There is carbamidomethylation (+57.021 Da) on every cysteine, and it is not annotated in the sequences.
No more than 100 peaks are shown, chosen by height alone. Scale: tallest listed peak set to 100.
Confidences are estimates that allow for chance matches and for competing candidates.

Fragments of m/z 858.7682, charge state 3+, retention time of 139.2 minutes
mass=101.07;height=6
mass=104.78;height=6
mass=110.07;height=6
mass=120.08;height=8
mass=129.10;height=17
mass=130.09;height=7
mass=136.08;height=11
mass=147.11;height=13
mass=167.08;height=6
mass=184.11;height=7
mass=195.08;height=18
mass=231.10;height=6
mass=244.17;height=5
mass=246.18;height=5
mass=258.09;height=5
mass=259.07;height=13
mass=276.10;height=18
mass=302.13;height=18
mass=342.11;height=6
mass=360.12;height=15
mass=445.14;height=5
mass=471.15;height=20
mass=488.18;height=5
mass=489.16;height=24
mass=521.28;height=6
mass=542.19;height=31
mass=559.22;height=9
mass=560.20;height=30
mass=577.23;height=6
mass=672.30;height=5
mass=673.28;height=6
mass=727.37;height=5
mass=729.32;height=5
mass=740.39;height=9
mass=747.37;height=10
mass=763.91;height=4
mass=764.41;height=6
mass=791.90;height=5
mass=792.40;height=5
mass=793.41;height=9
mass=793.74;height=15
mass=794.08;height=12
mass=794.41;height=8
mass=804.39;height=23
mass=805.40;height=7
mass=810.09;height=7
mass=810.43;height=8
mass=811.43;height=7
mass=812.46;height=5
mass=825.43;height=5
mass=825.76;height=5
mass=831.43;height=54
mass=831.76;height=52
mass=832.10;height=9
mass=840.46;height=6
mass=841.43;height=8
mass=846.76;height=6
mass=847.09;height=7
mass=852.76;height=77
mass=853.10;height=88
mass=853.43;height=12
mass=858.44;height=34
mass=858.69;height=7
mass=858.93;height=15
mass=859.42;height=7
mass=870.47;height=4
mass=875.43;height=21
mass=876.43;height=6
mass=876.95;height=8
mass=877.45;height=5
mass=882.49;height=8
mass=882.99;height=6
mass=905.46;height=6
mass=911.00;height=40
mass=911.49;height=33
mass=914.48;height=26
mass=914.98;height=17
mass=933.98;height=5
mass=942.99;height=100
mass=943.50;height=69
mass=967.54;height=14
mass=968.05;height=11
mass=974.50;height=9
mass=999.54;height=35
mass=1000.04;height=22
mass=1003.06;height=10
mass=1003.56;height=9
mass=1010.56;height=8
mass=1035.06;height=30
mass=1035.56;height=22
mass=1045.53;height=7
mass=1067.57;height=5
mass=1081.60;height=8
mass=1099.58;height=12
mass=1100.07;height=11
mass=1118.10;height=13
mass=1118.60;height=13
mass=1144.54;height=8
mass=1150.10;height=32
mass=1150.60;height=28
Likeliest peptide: QM[Oxidation]TEAIGPSTIRDLAVAGPEM[Oxidation]QVK
Estimated probability: 99%
Competing matches: -
Modifications: oxidation on M2 and oxidation on M21
Chemical formula: C108H184N30O38S2
Calculated mass: 2573.2829 Da
Mass error: -0.1 ppm
Backbone bonds with an ion: 14 of 23
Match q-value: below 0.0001
Protein match: Major vault protein (MVP, Q14764)
Residues: 797-820
Species: Homo sapiens
Neutral mass: 2573.283 Da
Stretches of unproven order: Q1-M2, P8-L14, P19-E20, M21-Q22
Matched peaks:
- a1, 101.07
- y1-18, 129.10
- y1-17, 130.09
- y1, 147.11
- int. TE, 231.10
- y2, 246.18
- b2-18, 258.09
- b2-17, 259.07
- b2, 276.10
- int. TEA, 302.13
- b3-17, 360.12
- b4-18, 488.18
- b4-17, 489.16
- y4, 521.28
- b5-18, 559.22
- b5-17, 560.20
- b5, 577.23
- b6-18, 672.30
- b6-17, 673.28
- b7-18, 729.32
- y7-64, 740.39
- y6, 747.37
- b15-18(2+), 791.90
- b15-18(2+)+i, 792.40
- y7, 804.39
- y7+i, 805.40
- y8-64, 811.43
- b16-18(2+), 841.43
- precursor-18(3+), 852.76
- precursor-18(3+)+i, 853.10
- precursor-18(3+)+2i, 853.43
- y8, 875.43
- y8+i, 876.43
- b17-18(2+), 876.95
- b17-18(2+)+i, 877.45
- y17-64(2+), 882.49
- y17-64(2+)+i, 882.99
- b18-18(2+), 905.46
- y18-64(2+), 911.00
- y18-64(2+)+i, 911.49
- y17(2+), 914.48
- y17(2+)+i, 914.98
- y18-18(2+), 933.98
- y18(2+), 942.99
- y18(2+)+i, 943.50
- y19-64(2+), 967.54
- y19-64(2+)+i, 968.05
- y9, 974.50
- y19(2+), 999.54
- y19(2+)+i, 1000.04
- y20-64(2+), 1003.06
- y20-64(2+)+i, 1003.56
- y20(2+), 1035.06
- y20(2+)+i, 1035.56
- y10, 1045.53
- y21-64(2+), 1067.57
- y21(2+), 1099.58
- y21(2+)+i, 1100.07
- y22-64(2+), 1118.10
- y22-64(2+)+i, 1118.60
- y22(2+), 1150.10
- y22(2+)+i, 1150.60

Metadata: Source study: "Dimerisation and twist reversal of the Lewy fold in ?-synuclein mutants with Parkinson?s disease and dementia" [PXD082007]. The sample originates from Homo sapiens. Peptides were produced with trypsin as the protease. Tandem mass spectra were obtained by HCD.